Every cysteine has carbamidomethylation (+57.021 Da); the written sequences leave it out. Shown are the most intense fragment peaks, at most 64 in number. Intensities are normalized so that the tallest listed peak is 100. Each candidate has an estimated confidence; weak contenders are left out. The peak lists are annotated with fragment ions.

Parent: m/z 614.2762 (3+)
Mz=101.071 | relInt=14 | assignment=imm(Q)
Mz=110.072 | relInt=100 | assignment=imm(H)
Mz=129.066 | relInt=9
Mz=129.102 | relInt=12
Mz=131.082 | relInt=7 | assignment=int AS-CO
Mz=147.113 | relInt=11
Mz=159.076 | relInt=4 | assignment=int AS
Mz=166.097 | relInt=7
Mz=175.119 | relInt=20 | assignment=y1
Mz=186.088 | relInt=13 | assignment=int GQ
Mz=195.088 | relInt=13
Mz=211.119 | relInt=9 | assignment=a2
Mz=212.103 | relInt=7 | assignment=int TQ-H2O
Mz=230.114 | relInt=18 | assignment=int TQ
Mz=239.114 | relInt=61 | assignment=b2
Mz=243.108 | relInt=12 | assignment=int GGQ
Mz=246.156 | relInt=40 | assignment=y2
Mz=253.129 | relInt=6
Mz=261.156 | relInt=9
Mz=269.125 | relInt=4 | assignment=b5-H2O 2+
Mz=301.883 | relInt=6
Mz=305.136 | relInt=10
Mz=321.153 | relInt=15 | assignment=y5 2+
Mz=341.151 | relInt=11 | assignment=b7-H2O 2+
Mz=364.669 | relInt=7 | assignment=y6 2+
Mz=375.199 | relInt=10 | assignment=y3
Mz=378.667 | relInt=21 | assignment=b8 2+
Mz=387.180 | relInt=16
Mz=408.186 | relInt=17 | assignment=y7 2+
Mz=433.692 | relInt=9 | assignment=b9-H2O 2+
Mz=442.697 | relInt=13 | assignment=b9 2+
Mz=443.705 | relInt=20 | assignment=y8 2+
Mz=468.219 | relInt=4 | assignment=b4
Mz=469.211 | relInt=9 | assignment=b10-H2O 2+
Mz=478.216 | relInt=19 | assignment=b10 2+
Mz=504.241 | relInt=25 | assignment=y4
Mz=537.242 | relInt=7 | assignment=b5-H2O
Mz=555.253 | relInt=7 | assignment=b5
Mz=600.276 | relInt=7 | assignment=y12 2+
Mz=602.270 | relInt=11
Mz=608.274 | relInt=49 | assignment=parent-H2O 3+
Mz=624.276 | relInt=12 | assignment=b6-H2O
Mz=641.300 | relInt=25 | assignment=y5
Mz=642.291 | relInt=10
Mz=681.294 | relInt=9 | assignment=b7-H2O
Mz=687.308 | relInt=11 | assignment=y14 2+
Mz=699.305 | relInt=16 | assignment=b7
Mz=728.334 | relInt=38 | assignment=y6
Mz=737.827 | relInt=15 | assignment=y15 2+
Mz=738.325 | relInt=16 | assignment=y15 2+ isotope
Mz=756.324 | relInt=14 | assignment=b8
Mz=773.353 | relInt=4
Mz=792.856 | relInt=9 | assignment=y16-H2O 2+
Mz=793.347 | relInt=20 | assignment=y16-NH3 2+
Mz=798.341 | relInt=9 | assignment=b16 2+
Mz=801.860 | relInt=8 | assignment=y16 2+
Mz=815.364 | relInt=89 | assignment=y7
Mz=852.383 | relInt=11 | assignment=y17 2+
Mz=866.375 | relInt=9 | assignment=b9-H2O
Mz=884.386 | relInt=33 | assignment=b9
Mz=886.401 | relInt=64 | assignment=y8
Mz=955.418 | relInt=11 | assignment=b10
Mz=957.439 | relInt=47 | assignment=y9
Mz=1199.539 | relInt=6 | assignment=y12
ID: HTQTSSGGQAASSHEQ[+0.9840]AR (99%)
Formula: C71H113N27O31; Monoisotopic mass: 1839.8096 Da; Precursor error: -1.5 ppm; Explained intensity: 89%; Protein's organism: Homo sapiens

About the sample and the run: Origin (species): Homo sapiens. Conditions of this sample: material: saliva; clinical group: healthy; fraction: 5. The proteins underwent trypsin digestion. The spectra were recorded with HCD fragmentation.